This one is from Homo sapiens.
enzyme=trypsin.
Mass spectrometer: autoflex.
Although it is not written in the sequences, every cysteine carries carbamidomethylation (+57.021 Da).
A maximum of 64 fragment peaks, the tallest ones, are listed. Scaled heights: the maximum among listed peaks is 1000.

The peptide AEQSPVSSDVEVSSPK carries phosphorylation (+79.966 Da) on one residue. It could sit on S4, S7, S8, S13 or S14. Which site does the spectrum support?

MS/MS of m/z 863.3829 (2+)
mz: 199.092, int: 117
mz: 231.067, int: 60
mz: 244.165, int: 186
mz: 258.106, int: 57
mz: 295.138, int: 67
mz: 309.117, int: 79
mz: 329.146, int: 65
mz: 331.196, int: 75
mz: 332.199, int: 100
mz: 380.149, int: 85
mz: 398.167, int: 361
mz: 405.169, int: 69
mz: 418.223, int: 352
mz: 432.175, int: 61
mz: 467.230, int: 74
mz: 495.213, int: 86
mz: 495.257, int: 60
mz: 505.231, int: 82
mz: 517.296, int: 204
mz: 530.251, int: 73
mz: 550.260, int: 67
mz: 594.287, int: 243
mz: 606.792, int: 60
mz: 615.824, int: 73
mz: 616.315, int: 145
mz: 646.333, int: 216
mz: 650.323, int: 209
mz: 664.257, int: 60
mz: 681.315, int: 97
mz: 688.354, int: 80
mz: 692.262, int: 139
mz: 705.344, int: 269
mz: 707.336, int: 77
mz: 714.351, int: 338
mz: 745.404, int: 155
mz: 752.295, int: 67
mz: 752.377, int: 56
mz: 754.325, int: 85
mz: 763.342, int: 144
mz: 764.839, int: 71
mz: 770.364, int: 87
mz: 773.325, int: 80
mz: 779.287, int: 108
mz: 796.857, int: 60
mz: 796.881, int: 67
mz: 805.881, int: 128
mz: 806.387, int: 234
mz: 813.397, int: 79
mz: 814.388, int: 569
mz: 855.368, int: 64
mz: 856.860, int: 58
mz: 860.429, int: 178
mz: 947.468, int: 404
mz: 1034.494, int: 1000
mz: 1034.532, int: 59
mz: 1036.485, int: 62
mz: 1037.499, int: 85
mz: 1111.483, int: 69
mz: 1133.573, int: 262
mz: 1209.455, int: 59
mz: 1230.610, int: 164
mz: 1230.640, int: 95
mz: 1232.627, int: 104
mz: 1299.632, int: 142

Answer: S4 (AEQS[Phospho]PVSSDVEVSSPK). The evidence from y10 at 1034.494, y11 at 1133.573 and y12 at 1230.610 fits S4 and not S7. For y9 at 947.468, y10 at 1034.494 and y11 at 1133.573, S4 gives a match and placement on S8 gives none. The site that agrees with y4 at 418.223, y9 at 947.468 and y10 at 1034.494 is S4 and not S13.

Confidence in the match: 99%
Peak labels: 1034.49 -> y10, 814.39 -> precursor-H3PO4^2+, 947.47 -> y9, 398.17 -> b4-H3PO4, 418.22 -> y4, 714.35 -> y14-H3PO4^2+, 1133.57 -> y11, 594.29 -> b6-H3PO4, 646.33 -> y6, 650.32 -> y13-H3PO4^2+, 517.30 -> y5, 244.17 -> y2, 860.43 -> y8, 1230.61 -> y12, 745.40 -> y7, 763.34 -> y14^2+, 1299.63 -> y13-H3PO4, 692.26 -> b6, 779.29 -> b7, 681.32 -> b7-H3PO4, 495.21 -> b5-H3PO4, 754.33 -> y14-H2O^2+, 331.20 -> y3, 615.82 -> y12^2+, 1111.48 -> b11-H3PO4, 329.15 -> b3, 1209.46 -> b11, 258.11 -> EQ internal